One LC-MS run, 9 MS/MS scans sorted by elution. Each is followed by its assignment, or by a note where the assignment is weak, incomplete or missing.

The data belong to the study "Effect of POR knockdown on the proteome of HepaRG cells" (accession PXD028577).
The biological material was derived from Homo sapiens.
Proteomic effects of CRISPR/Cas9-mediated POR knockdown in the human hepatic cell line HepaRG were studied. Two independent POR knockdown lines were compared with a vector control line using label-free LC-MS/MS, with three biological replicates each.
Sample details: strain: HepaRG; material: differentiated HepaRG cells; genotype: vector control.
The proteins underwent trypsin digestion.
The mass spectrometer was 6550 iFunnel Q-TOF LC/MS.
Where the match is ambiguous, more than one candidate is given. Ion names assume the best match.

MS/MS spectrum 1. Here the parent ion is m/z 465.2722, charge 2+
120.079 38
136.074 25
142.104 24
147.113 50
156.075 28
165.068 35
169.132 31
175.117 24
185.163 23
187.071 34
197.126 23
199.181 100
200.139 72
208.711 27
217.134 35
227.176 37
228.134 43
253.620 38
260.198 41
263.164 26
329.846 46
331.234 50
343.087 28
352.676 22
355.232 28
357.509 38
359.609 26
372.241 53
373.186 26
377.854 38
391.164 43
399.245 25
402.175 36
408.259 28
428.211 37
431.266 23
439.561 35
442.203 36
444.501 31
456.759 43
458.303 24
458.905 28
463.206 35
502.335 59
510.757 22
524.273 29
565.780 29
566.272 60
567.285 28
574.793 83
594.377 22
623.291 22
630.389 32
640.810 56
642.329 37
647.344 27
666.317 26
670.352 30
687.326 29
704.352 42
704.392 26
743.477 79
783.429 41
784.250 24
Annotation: 147.113: y1, 260.198: y2, 331.234: y3, 502.335: y4, 630.389: y5, 743.477: y6, 372.241: y6(2+), 187.071: b2, 428.211: b4, 670.352: b6, 783.429: b7, 399.245: y7-NH3(2+), 456.759: prec-NH3(2+)
Sequence: DALQK[Carbamyl]ALK [90%]
Molecular formula: C40H72N12O13; Theoretical neutral mass: 928.5342 Da; Share of listed intensity explained: 24%; Bonds covered: 6 of 7; Source protein: Delta-1-pyrroline-5-carboxylate dehydrogenase, mitochondrial (ALDH4A1, P30038); Neutral mass: 928.530 Da

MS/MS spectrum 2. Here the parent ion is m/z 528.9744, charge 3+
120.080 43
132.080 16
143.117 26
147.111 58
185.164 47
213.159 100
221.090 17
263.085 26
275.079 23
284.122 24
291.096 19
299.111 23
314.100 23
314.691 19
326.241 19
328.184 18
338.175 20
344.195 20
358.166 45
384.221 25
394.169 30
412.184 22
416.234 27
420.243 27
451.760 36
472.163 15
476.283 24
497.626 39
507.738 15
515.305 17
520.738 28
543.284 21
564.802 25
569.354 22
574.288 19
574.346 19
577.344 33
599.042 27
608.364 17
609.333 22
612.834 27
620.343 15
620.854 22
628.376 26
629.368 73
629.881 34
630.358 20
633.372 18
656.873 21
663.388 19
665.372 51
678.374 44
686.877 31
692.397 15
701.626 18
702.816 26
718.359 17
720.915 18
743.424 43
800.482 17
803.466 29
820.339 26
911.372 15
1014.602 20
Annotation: 147.111: y1, 628.376: y5, 314.691: y5(2+), 629.368: y10(2+), 686.877: y11(2+), 743.424: y12(2+), 213.159: b2, 328.184: b3, 620.854: y10-NH3(2+), 678.374: y11-NH3(2+), 185.164: a2, 630.358: internal-PFTIK[Carbamyl], 120.080: immonium F
Sequence: VLDPFTIK[Carbamyl]PLDRK [30%] or another sequence or form [70%]
Neutral mass: 1583.901 Da

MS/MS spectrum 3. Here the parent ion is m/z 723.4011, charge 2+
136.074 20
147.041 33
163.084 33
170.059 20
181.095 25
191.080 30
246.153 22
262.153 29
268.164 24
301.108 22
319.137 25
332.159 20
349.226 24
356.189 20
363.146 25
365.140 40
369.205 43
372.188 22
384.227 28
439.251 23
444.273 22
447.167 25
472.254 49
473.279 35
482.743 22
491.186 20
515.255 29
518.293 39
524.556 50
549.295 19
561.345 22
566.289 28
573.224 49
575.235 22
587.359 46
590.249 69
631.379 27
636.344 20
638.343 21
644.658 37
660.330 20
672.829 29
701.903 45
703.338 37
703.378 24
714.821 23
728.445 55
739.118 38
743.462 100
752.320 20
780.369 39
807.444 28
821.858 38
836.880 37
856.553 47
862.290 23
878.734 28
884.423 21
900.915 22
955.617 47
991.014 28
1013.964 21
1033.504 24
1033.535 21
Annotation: no assignments
Sequence: unknown
Neutral mass: 1444.788 Da

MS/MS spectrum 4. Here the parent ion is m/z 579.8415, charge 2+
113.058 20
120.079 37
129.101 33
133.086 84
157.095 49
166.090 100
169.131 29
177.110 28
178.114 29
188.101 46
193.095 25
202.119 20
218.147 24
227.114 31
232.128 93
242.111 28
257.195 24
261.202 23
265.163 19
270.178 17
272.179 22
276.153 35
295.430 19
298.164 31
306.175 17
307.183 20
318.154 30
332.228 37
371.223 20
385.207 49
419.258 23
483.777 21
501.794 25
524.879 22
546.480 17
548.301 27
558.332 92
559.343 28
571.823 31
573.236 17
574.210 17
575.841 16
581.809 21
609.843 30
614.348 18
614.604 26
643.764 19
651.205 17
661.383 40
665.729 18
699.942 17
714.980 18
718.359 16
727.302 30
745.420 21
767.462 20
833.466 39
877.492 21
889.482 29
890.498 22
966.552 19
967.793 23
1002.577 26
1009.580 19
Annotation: 332.228: y3, 419.258: y4, 548.301: y5, 661.383: y6, 889.482: y8, 1002.577: y9, 501.794: y9(2+), 157.095: b1, 270.178: b2, 385.207: b3, 257.195: y2-H2O, 129.101: a1
Sequence: [Carbamyl]-ILDLIESGKK [90%]
Molecular formula: C51H91N13O17; Theoretical neutral mass: 1157.6656 Da; Share of listed intensity explained: 20%; Bonds covered: 7 of 9; Source protein: Aldehyde dehydrogenase 1A1 (ALDH1A1, P00352); Neutral mass: 1157.668 Da

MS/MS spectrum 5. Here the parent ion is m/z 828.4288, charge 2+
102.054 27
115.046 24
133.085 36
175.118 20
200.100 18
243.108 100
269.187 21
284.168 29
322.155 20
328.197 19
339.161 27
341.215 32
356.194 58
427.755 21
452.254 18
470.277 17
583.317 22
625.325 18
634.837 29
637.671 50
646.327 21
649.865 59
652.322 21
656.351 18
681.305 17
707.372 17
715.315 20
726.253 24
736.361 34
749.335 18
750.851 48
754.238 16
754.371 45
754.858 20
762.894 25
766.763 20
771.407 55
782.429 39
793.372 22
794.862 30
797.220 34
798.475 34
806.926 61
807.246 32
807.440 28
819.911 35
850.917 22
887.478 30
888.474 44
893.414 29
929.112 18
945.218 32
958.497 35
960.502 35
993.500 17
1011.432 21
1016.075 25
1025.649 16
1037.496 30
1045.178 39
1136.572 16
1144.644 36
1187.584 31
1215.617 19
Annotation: 284.168: y2, 887.478: y8, 958.497: y9, 1187.584: y11, 707.372: y13(2+), 771.407: y14(2+), 243.108: b2, 356.194: b3, 583.317: b5, 762.894: y14-NH3(2+), 339.161: b3-NH3, 452.254: b4-NH3, 328.197: a3, 819.911: prec-NH3(2+), 341.215: internal-IIN
Sequence: [Carbamyl]-AQIINDAFNLASAHK [85%] or another sequence or form [15%]
Molecular formula: C72H114N22O23; Theoretical neutral mass: 1654.8427 Da; Share of listed intensity explained: 28%; Bonds covered: 8 of 14; Source protein: Aminopeptidase N (ANPEP, P15144); Neutral mass: 1654.843 Da

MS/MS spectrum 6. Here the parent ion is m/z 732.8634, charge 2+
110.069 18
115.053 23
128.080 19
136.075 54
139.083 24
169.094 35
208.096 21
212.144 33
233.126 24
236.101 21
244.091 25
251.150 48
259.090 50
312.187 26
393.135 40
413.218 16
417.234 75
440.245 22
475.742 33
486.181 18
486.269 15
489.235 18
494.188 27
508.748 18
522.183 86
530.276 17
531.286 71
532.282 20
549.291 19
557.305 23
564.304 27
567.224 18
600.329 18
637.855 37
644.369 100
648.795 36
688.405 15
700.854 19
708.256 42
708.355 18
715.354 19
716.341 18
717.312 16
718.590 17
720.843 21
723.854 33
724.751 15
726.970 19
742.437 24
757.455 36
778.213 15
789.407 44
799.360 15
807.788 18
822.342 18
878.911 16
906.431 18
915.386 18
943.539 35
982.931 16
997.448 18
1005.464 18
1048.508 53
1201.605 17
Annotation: 531.286: y4, 644.369: y5, 757.455: y6, 943.539: y7, 1201.605: y9, 393.135: b3, 522.183: b4, 708.256: b5, 236.101: a2, 494.188: a4, 723.854: prec-H2O(2+), 136.075: immonium Y
Sequence: [Carbamyl]-GYEEWLLNEIR [90%]
Molecular formula: C66H97N17O21; Theoretical neutral mass: 1463.7045 Da; Share of listed intensity explained: 31%; Bonds covered: 6 of 10; Neutral mass: 1463.712 Da

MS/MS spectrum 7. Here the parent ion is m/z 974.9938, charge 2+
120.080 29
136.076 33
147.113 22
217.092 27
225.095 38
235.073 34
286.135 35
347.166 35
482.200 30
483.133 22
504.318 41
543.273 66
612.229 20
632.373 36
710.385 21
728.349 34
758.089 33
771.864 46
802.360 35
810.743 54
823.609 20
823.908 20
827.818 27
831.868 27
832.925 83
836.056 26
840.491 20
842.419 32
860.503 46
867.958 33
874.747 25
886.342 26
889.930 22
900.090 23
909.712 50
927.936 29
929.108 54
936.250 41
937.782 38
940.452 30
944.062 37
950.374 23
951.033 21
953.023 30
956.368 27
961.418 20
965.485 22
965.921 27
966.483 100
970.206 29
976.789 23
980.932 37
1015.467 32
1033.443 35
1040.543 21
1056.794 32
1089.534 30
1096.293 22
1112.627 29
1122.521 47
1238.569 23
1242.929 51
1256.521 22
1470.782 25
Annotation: 147.113: y1, 504.318: y4, 632.373: y6, 1112.627: y10, 889.930: y16(2+), 286.135: b3, 771.864: b15(2+), 823.908: y15-NH3(2+), 966.483: prec-NH3(2+), 120.080: immonium F
Sequence: IGDHGDELFSVFGAPFLK [50%] or another sequence or form [50%]
Neutral mass: 1947.973 Da

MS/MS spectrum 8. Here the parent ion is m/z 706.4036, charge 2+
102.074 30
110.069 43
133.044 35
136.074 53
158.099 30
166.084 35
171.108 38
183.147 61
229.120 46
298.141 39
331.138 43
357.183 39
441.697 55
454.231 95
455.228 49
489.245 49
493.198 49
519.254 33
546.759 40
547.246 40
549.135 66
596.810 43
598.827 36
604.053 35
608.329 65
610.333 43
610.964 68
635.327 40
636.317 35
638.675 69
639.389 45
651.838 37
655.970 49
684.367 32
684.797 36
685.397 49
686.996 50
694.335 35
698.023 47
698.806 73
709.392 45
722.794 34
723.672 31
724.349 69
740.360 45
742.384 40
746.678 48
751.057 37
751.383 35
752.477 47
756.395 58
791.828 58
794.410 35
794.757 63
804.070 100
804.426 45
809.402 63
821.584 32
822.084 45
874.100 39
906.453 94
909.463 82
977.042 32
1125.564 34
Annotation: no assignments
Sequence: unidentified
Neutral mass: 1410.793 Da

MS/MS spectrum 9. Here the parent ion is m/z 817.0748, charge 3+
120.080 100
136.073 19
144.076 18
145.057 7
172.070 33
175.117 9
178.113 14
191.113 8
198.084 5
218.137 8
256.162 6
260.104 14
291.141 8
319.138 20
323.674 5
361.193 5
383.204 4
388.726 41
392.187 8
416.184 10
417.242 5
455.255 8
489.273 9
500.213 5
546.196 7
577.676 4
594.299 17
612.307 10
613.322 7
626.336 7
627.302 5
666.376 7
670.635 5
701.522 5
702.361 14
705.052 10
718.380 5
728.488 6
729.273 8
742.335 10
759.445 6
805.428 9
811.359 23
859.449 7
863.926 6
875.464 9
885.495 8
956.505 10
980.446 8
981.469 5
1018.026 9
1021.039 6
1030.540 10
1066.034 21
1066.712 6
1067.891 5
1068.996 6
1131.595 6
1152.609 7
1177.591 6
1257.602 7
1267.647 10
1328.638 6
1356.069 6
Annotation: 175.117: y1, 361.193: y2, 702.361: y5, 980.446: y7, 1066.034: y17(2+), 172.070: b2, 319.138: b3, 416.184: b4, 612.307: b6, 594.299: b6-H2O, 144.076: a2, 291.141: a3, 383.204: internal-PVW, 120.080: immonium F, 136.073: immonium Y
Sequence: [Carbamyl]-GAFPPVWNPIAYLDYNNLWR [40%] or another sequence or form [60%]
Neutral mass: 2448.203 Da